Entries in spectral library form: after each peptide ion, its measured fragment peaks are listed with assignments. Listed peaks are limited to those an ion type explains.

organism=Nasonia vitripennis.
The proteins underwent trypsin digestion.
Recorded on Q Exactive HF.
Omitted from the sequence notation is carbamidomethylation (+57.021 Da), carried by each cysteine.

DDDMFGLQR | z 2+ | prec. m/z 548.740
84.05 12 Imm-Q-NH3
86.10 100 Imm-L/I
88.04 5 a1
101.07 7 Imm-Q
104.05 6 Imm-M
120.08 23 Imm-F
143.12 5 internal GL-CO
158.09 3 y1-NH3
171.11 3 internal GL
175.12 22 y1
203.07 9 a2
231.06 19 b2
303.18 4 y2
346.09 34 b3
473.28 29 y4
620.35 30 y5
751.39 10 y6
866.42 9 y7
Estimated confidence: 99%

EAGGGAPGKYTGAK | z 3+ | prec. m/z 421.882
101.11 2 Imm-K
102.06 6 a1
129.10 100 y1-H2O
130.09 12 y1-NH3
136.08 4 Imm-Y
147.11 23 y1
172.07 12 internal GGG
173.09 9 a2
183.08 22 b2-H2O
226.12 6 internal GAP
243.11 8 internal AGGG
283.18 6 internal PGK
297.12 4 b4-H2O
354.14 4 b5-H2O
402.22 3 y8-H2O(2+)
411.23 52 y8(2+)
446.75 4 y9(2+)
475.26 6 y10(2+)
503.77 8 y11(2+)
532.28 17 y12(2+)
539.28 7 y5
667.37 2 y6
724.40 9 y7
821.45 21 y8
Estimated confidence: 99%

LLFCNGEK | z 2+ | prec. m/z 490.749
84.04 7 Imm-E-H2O
84.08 16 Imm-K-NH3
86.10 100 Imm-L/I
87.06 2 Imm-N
102.06 6 Imm-E
120.08 25 Imm-F
129.10 23 y1-H2O
130.09 6 y1-NH3
133.04 2 Imm-C(cam)
147.11 13 y1
199.18 40 a2
227.17 10 b2
308.11 3 internal FC
447.22 5 y4
482.24 7 precursor-NH3(2+)
607.25 8 y5
754.31 25 y6
867.40 5 y7
Estimated confidence: 99%

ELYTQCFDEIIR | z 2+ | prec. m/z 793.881
120.08 16 Imm-F
136.08 100 Imm-Y
175.12 35 y1
212.10 2 internal TQ-H2O
215.14 65 a2
225.12 13 b2-H2O
230.11 13 internal TQ
237.12 14 internal YT-CO
243.13 46 b2
247.11 11 internal YT-H2O
265.12 15 internal YT
288.20 19 y2
289.10 2 internal QC
375.16 6 internal YTQ-H2O
388.18 9 b3-H2O
393.17 4 internal YTQ
401.29 14 y3
406.20 10 b3
489.23 15 b4-H2O
507.24 2 b4
512.32 2 y4-H2O
530.33 25 y4
531.75 13 y8-H2O(2+)
540.76 4 y8(2+)
617.30 2 b5-H2O
645.35 25 y5
663.81 7 y10-H2O(2+)
935.43 2 y7-NH3
952.45 94 y7
1062.49 6 y8-H2O
1063.49 21 y8-NH3
1080.51 45 y8
1163.55 2 y9-H2O
1181.56 66 y9
1326.60 2 y10-H2O
1344.62 26 y10
Estimated confidence: 99%

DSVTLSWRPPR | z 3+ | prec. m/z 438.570
173.13 5 internal VT-CO
175.07 28 a2
175.12 14 y1
185.06 3 b2-H2O
187.14 12 internal TL-CO
201.12 8 internal VT
203.07 13 b2
215.14 5 internal TL
284.12 7 b3-H2O
369.22 9 y3
399.72 9 y6(2+)
456.26 18 y7(2+)
497.78 3 y8-H2O(2+)
506.79 100 y8(2+)
556.32 52 y9(2+)
561.29 15 b10-H2O(2+)
599.84 5 y10(2+)
694.38 4 y5-NH3
781.41 9 y6-NH3
Estimated confidence: 99%

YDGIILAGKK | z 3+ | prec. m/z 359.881
84.08 15 Imm-K-NH3
86.10 100 Imm-L/I
88.04 2 Imm-D
129.10 44 y1-H2O
130.09 10 y1-NH3
136.08 61 Imm-Y
147.11 23 y1
157.13 14 internal LA-CO
185.13 3 internal LA
186.12 10 internal GK
199.18 14 internal II-CO
227.17 3 internal II
251.10 5 a2
257.16 3 internal AGK
275.21 2 y2
279.10 4 b2
286.14 9 internal DGI
332.23 9 y3
336.12 9 b3
399.22 3 internal DGII
403.26 24 y4
421.21 9 a4
449.20 7 b4
516.35 17 y5
629.43 14 y6
Estimated confidence: 99%